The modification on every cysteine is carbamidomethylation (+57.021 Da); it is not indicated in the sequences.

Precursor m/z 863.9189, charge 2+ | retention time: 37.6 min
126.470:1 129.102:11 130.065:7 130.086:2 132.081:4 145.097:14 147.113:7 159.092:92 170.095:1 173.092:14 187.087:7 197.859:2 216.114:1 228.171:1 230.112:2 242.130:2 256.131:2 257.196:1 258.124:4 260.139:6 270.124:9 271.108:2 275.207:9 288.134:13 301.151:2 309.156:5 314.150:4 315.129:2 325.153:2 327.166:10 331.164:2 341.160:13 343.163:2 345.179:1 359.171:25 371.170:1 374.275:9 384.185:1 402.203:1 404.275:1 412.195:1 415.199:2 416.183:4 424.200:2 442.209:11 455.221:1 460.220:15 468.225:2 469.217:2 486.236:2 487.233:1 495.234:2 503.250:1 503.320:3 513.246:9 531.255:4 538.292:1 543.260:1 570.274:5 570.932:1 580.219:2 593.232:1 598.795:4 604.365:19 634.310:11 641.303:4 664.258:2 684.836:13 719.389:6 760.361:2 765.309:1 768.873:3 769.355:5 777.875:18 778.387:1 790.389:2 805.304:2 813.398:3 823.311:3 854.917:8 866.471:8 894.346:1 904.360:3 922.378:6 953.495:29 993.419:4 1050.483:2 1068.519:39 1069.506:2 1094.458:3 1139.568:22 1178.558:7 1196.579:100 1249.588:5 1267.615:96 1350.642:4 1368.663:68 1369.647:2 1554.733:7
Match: TAWTAGADSFDTEVKK (0.99)
Theoretical neutral mass: 1725.8210 Da | Precursor mass error: +1.3 ppm | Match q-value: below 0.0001 | Source protein: Phosphoenolpyruvate carboxykinase (ATP) (SMACR_00695, A0A8S8ZZC0) | Taxon: Sordaria macrospora | Precursor neutral mass: 1725.823 Da | Order not shown by the fragments: none
Marked peaks:
1196.579 → y11
1267.615 → y12
159.092 → imm. W
1368.663 → y13
1068.519 → y9
953.495 → y8
359.171 → b3
1139.568 → y10
604.365 → y5
777.875 → y14^2
460.220 → b4
173.092 → b2
145.097 → a2
288.134 → WT internal
684.836 → y13^2
341.160 → b3-H2O
442.209 → b4-H2O
634.310 → y12^2
129.102 → y1-H2O
374.275 → y3
275.207 → y2
270.124 → WT-H2O internal
513.246 → b5-H2O
866.471 → y7
854.917 → precursor-H2O^2
147.113 → y1
1178.558 → y11-H2O
1554.733 → y14
719.389 → y6
260.139 → WT-CO internal
769.355 → y14-NH3^2
570.274 → y10^2
1350.642 → y13-H2O
531.255 → b5
258.124 → AW internal
598.795 → y11^2
641.303 → b7-H2O
503.320 → y4
768.873 → y14-H2O^2
813.398 → y15^2
301.151 → TAGA internal
315.129 → AGAD internal
130.086 → y1-NH3
230.112 → TAG internal
228.171 → VK internal
257.196 → y2-H2O

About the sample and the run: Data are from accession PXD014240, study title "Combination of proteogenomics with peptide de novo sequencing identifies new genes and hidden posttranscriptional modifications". The sample originates from Sordaria macrospora. Sample details: strain: R19027 (wild type); genotype: wild type; genome: PRJNA391581; material: mycelium; time: 7 days; medium: BMM liquid medium; method: trypsin digestion, pH 8. Proteins were proteolysed with trypsin.